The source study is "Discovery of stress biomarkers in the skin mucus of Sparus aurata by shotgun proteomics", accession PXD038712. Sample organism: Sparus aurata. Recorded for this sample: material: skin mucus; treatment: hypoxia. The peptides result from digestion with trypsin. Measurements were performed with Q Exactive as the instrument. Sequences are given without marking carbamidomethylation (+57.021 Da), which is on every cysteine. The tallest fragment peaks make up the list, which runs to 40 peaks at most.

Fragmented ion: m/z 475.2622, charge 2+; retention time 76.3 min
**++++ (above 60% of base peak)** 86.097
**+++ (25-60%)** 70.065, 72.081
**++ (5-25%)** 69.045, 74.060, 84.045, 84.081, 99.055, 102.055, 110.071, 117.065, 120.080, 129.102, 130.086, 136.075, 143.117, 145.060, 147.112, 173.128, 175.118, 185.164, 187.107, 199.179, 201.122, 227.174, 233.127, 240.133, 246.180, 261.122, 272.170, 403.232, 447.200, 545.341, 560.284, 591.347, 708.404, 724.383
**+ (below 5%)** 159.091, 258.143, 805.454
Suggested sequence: GSPYWIVK (confidence 0.99)
Elemental formula: C47H68N10O11 | Calculated monoisotopic mass: 948.5069 Da | Precursor mass error: +3.1 ppm | Intensity explained: 68% | Bonds covered: 5 of 7 | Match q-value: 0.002 | From protein: Pro-cathepsin H (CTSH, A0A671XI91) | Residues: 291-298 | Organism: Sparus aurata | Observed mass: 948.510 Da | Specificity: one end was not made by the enzyme
What each peak is: imm P at 70.065, imm V at 72.081, imm K-NH3 at 84.081, imm L/I at 86.097, a2 at 117.065, y1-H2O at 129.102, y1-NH3 at 130.086, imm Y at 136.075, b2 at 145.060, y1 at 147.112, imm W at 159.091, int(PY-CO) at 233.127, y2 at 246.180, int(PY) at 261.122, y6++ at 403.232, int(PYW) at 447.200, y4 at 545.341, int(PYWI) at 560.284, y5 at 708.404, y6 at 805.454